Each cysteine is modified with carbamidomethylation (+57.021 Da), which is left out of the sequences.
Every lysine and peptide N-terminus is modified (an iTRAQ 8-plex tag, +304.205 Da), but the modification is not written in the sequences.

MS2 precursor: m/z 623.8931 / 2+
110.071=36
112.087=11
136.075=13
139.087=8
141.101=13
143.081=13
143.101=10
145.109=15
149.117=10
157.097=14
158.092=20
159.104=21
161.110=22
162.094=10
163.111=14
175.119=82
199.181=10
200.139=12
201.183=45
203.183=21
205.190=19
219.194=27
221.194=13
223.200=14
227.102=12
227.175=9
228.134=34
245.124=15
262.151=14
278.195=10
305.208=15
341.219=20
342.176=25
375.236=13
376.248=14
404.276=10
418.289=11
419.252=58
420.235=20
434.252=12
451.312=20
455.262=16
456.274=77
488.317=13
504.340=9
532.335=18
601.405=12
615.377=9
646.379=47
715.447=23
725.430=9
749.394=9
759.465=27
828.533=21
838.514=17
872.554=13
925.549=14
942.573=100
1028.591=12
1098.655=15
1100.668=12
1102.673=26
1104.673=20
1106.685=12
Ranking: {"NINLLLSR": "99%"}
Modifications: only the fixed ones | Precursor error: +0.4 ppm | Bonds covered: 7 of 7 | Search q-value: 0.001 | Protein match: Uncharacterized protein (SybD, B7FY81) | Position in protein: 185-192 | Organism: Phaeodactylum tricornutum | Stretches of unproven order: none
Marked peaks: 112.087 [immonium R-NH3], 158.092 [y1-NH3], 175.119 [y1], 245.124 [y2-NH3], 262.151 [y2], 341.219 [internal-INL], 375.236 [y3], 419.252 [b1], 488.317 [y4], 504.340 [a2], 532.335 [b2], 601.405 [y5], 615.377 [parent-NH3++], 646.379 [b3], 715.447 [y6], 759.465 [b4], 828.533 [y7], 872.554 [b5]

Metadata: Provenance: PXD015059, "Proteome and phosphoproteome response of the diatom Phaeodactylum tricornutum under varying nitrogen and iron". This sample is of Phaeodactylum tricornutum origin. Experimental condition: material: cells. Digestion of the proteins employed trypsin. For these measurements the instrument was LTQ Orbitrap Velos.